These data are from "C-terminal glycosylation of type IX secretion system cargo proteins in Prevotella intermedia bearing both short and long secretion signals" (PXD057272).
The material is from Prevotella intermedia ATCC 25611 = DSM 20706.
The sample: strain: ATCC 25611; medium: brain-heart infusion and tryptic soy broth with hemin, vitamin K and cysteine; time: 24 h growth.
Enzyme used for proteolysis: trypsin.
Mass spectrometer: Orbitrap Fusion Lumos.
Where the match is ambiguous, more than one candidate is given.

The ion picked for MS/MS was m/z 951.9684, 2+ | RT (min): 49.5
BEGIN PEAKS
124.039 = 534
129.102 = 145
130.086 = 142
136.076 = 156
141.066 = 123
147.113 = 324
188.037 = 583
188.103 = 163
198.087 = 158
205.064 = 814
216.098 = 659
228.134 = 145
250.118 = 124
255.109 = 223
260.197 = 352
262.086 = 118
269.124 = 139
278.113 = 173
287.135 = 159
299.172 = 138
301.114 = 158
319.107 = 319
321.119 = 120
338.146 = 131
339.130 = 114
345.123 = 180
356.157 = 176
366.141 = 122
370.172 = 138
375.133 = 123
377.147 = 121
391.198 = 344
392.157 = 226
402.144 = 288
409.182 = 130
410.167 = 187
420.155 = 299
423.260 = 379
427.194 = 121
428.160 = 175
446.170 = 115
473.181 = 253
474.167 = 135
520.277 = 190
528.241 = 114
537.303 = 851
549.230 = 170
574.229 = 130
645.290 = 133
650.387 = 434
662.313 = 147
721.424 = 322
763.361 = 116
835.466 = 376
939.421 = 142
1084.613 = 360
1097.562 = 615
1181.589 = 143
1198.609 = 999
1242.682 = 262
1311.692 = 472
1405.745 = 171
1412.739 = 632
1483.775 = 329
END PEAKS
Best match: GM(+15.99)NTATLTFN(+0.98)NALNYLK
Estimated probability: 95%
Chemical formula: C83H131N21O28S
Calculated monoisotopic mass: 1901.9193 Da
Error: +1.5 ppm
Intensity explained: 75%
Backbone bonds with an ion: 14 of 16
Measured neutral mass: 1901.922 Da
Order not shown by the fragments: G1-M2, F9-N10
Assignments: 129.102 y1-H2O | 130.086 y1-NH3 | 136.076 imm Y | 141.066 b2-CH4SO | 147.113 y1 | 188.103 int. NT-CO | 198.087 int. NT-H2O | 205.064 b2 | 216.098 int. NT | 228.134 int. LN | 250.118 int. NY-CO | 255.109 b3-CH4SO | 260.197 y2 | 262.086 int. M(+15.99)N | 269.124 int. NTA-H2O | 278.113 int. NY | 287.135 int. NTA | 299.172 int. NAL | 301.114 int. N(+0.98)NA | 319.107 b3 | 356.157 b4-CH4SO | 377.147 int. FN(+0.98)N | 391.198 int. LNY | 392.157 a4 | 402.144 b4-H2O | 420.155 b4 | 423.260 y3 | 427.194 b5-CH4SO | 473.181 b5-H2O | 474.167 b5-NH3 | 520.277 y4-NH3 | 528.241 b6-CH4SO | 537.303 y4 | 574.229 b6-H2O | 650.387 y5 | 721.424 y6 | 835.466 y7 | 1097.562 y9 | 1181.589 y10-NH3 | 1198.609 y10 | 1311.692 y11 | 1412.739 y12 | 1483.775 y13